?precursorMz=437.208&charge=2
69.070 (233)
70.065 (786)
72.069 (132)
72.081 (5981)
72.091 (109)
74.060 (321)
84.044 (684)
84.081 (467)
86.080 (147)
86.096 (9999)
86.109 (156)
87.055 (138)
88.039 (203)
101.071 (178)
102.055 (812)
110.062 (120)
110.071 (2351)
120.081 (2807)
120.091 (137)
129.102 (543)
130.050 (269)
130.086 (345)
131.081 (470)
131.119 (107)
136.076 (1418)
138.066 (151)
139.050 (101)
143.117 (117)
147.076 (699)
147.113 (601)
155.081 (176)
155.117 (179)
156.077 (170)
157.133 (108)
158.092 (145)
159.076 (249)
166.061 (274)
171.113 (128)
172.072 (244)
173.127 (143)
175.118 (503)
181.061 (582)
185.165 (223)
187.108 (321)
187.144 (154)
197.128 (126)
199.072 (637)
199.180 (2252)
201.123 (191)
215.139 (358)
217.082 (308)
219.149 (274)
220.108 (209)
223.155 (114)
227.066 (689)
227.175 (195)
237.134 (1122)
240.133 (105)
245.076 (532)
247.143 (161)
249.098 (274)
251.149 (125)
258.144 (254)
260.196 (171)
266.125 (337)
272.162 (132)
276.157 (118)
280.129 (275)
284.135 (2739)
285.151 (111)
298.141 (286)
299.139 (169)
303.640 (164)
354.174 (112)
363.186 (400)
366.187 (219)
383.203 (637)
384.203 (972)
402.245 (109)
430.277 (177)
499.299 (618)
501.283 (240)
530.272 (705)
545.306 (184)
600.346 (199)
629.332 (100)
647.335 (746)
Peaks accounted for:
mz,ion
147.08,y(1)
284.14,y(2)
383.20,y(3)
530.27,y(4)
245.08,b(2)
130.05,y(1)-NH3
266.13,y(2)-H2O
227.07,b(2)-H2O
102.06,a(1)
217.08,a(2)
384.20,int. FVH
72.08,immonium V
84.04,immonium E-H2O
88.04,immonium D
101.07,immonium Q
110.07,immonium H
120.08,immonium F
Leading candidate: EDVFVHQ - 0.95
Mods: none
Calculated monoisotopic mass: 872.4028 Da
Share of listed intensity explained: 40%
Backbone bonds with an ion: 5 of 6
Measured neutral mass: 872.401 Da
Termini: one end was not made by the enzyme

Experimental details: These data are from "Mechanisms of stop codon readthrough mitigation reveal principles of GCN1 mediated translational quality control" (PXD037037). The study's record names Caenorhabditis elegans and Homo sapiens. The digesting enzyme was trypsin. Measured on Q Exactive HF (HCD).